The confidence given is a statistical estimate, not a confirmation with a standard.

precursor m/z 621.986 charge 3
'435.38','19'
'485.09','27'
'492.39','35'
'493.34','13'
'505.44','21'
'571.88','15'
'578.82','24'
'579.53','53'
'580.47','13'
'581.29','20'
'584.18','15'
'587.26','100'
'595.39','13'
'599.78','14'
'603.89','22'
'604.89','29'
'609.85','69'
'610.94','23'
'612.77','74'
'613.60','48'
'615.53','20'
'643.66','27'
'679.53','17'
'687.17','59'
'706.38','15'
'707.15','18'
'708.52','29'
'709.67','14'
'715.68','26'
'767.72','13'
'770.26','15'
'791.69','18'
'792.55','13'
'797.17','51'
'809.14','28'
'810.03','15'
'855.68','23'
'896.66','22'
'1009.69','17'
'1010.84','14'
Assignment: FVLHNEGVLFESGYPR
Probability: 0.99
Modified residues: none | Formula: C87H126N22O24 | Intensity explained: 44% | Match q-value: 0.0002 | Neutral mass: 1862.936 Da
Peak identities: 435.38 y3; 485.09 y8++; 492.39 y4; 493.34 y4 M+1; 505.44 b9++; 578.82 b10++; 579.53 y5; 580.47 y5 M+1; 643.66 b11++; 687.17 b12++; 708.52 y6; 709.67 y6 M+1; 715.68 b13++; 797.17 b14++; 855.68 y7; 896.66 b8; 1009.69 b9; 1010.84 b9 M+1

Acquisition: Biological source: Selaginella moellendorffii. Sample details: run type: fraction series; material: green tissue; extract: native protein extract, size exclusion chromatography; fraction: SEC fraction 12. Enzyme used for proteolysis: trypsin. Analysis was carried out on Orbitrap Fusion Lumos. Fragment tolerance: 0.5 m/z.